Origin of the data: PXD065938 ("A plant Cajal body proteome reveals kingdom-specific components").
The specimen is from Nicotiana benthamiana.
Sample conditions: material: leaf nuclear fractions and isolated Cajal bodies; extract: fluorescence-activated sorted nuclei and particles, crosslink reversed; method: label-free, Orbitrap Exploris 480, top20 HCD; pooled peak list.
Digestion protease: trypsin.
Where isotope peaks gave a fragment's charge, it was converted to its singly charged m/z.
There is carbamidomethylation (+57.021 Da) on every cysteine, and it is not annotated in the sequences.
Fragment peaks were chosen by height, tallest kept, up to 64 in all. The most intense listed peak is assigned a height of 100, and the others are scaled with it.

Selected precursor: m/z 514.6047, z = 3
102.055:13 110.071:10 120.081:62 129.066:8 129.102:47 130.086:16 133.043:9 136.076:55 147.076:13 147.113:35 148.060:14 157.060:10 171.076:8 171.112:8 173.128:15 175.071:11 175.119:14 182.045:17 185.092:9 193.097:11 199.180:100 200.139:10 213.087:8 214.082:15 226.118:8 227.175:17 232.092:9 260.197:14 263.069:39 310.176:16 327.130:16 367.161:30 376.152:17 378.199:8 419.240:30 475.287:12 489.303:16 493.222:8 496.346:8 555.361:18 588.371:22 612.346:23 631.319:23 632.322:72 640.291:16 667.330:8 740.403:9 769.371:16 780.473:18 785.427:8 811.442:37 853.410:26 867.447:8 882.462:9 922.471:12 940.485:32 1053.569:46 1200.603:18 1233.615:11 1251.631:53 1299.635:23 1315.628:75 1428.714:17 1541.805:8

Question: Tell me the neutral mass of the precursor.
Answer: 1540.792 Da, from (m/z − 1.00728) × 3.

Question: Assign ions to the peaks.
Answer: 147.113 y1 +K; 260.197 y2 +L; 475.287 y4 +TN; 612.346 y5 +H; 740.403 y6 +Q; 811.442 y7 +A; 940.485 y8 +E; 1053.569 y9 +L; 1200.603 y10 +M[+15.9949]; 1315.628 y11 +D; 1428.714 y12 +I; 227.175 b2 +LI; 129.102 y1-H2O; 130.086 y1-NH3; 922.471 y8-H2O; 1251.631 y11-CH4SO; 199.180 a2; 1541.805 p; 376.152 internal IDM[+15.9949]; 102.055 imm(E); 110.071 imm(H)

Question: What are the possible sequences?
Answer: LIDM[+15.9949]LEAQHTNLK (confidence 99%)

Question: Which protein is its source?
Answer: RNA helicase (LOC104220302, A0A1U7W487, Nicotiana sylvestris), residues 362 to 374 (not unique: other genes encoding it, 2).

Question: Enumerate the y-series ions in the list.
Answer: y1, y2, y4, y5, y6, y7, y8, y9, y10, y11 and y12.